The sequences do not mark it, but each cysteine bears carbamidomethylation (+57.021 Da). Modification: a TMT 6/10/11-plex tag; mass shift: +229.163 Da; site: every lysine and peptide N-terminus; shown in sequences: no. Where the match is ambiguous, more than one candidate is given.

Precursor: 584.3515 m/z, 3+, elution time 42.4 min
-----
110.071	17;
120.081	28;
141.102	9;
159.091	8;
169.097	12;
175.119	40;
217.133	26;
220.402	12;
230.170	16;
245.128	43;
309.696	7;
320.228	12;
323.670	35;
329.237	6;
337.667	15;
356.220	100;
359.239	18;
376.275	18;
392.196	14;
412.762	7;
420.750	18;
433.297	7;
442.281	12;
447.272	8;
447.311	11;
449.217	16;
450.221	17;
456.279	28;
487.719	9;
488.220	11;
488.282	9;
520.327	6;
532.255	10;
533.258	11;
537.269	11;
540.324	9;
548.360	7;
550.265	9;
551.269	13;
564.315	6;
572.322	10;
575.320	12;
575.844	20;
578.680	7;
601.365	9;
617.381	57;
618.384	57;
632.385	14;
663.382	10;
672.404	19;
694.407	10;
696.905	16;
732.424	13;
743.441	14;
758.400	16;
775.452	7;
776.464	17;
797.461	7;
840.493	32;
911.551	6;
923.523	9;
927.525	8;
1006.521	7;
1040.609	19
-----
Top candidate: RPLDLSPAALEAIR - near certain, 99%
Elemental formula: C75[13C]4H136N21[15N]O22 | Precursor error: +1.3 ppm | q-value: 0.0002 | From protein: PEP-CTERM-box response regulator transcription factor (prsR, A0A6P1ZAB5) | Location: 346-359 | Species: Oceanidesulfovibrio marinus | Order taken from the database: R1-D4
Identified fragments: {"356.220": "b4++", "175.119": "y1+", "840.493": "y8+", "456.279": "b6++", "575.844": "b9++", "672.404": "y6+", "1040.609": "y10+", "420.750": "y8++", "359.239": "y3+", "696.905": "b11++", "230.170": "whole tag", "743.441": "y7+", "632.385": "b10++", "732.424": "b12++", "694.407": "b4-NH3+", "488.282": "y4+", "540.324": "b8++", "601.365": "y5+", "447.272": "b6-H2O++", "927.525": "y9+", "412.762": "b5++", "578.680": "precursor-NH3+++", "911.551": "b6+"}
Likely also present: VENWFADDTAK (3+, m/z 585.31): y1+ 376.275, y2+ 447.311, y3+ 548.360, b3+ 572.322, y4+ 663.382, b4+ 758.400

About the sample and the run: Sampled organism(s): Oceanidesulfovibrio marinus. The sample: run type: fraction series; strain: CS1; material: cells. Digestion was done with trypsin. Instrument and fragmentation method: Q Exactive Plus, HCD.